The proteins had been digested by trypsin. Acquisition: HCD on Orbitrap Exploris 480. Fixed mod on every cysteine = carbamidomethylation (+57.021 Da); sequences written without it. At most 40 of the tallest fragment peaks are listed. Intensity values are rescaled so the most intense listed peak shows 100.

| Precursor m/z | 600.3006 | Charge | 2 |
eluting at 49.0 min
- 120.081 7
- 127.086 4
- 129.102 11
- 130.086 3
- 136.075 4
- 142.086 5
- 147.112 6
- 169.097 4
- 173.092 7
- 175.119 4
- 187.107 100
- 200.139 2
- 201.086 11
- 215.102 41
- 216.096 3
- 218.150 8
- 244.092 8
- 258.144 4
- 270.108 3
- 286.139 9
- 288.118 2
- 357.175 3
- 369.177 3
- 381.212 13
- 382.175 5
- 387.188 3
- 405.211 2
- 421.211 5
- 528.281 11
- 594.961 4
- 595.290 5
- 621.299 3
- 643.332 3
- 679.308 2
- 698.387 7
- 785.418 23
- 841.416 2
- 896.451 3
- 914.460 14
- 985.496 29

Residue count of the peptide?
It contains 11 residues.

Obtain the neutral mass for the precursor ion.
By the relation M = (m/z − 1.00728) × 2, M is 1198.587 Da.

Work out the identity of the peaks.
120.081 imm F | 129.102 y1-H2O | 130.086 y1-NH3 | 136.075 imm Y | 147.112 y1 | 173.092 internal AE-CO | 187.107 a2 | 200.139 y2-H2O | 201.086 internal AE | 215.102 b2 | 218.150 y2 | 258.144 a3 | 270.108 internal AES-H2O | 286.139 b3 | 288.118 internal AES | 381.212 y3 | 382.175 internal AFY | 387.188 internal VAES | 405.211 internal SVAF | 528.281 y4 | 698.387 y6 | 785.418 y7 | 896.451 y8-H2O | 914.460 y8 | 985.496 y9

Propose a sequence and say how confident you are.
{"DVAESVAFYAK": "confident, 99%"}

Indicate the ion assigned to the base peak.
m/z 187.107, ion a2, the first 2 residues (DV), charge 1+, minus CO.